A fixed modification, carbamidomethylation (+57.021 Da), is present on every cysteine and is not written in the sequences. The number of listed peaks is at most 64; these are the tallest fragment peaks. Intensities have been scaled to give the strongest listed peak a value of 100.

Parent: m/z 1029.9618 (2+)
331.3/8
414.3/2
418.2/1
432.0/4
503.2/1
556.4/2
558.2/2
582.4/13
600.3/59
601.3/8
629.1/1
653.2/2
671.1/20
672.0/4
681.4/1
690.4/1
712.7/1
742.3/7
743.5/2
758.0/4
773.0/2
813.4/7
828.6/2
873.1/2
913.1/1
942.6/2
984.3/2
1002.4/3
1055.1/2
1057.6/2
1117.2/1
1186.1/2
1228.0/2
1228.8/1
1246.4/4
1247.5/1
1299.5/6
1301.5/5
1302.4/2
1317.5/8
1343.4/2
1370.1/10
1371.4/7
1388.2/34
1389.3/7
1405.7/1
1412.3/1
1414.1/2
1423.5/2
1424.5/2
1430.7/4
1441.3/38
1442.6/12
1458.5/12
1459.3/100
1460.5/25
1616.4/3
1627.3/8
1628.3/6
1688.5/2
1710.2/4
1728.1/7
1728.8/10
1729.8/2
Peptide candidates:
1. ASAAAADAEDEDEAAAPATPSK 99%
Chemical formula: C83H131N23O38; Calculated mass: 2057.9025 Da; Precursor mass error: +3.2 ppm; Explained intensity: 80%; Cleavages seen: 12 of 21; From protein: Os05g0548100 protein (Os05g0548100, A0A0P0WQH2); Location: 158-179; Protein's organism: Oryza sativa
Marked peaks: y3 at 331.3, y4 at 432.0, y5 at 503.2, y6-H2O at 582.4, y6 at 600.3, y7 at 671.1, y7 iso1 at 672.0, y8 at 742.3, y9 at 813.4, b10 at 873.1, b11-H2O at 984.3, b11 at 1002.4, y11 at 1057.6, b13 at 1246.4, b13 iso1 at 1247.5, b14-H2O at 1299.5, y13 at 1301.5, y13 iso1 at 1302.4, b14 at 1317.5, b15-NH3 at 1371.4, b15 at 1388.2, b15 iso1 at 1389.3, y14 at 1430.7, b16-H2O at 1441.3, b16 at 1459.3, b16 iso1 at 1460.5, y16 at 1616.4, b18 at 1627.3, b18 iso1 at 1628.3, b19 at 1728.8, b19 iso1 at 1729.8

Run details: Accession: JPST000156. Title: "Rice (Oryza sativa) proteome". The sample is from Oryza sativa. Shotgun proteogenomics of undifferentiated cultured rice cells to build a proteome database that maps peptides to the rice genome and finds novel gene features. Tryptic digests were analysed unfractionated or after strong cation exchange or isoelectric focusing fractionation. Sample conditions: material: undifferentiated cultured cells; extract: tryptic digest; fraction: SCX flow-through. Peptides were produced with trypsin as the protease. Instrument and fragmentation method: LTQ Orbitrap, CID. The fragment scans are low resolution (about ±0.5 m/z).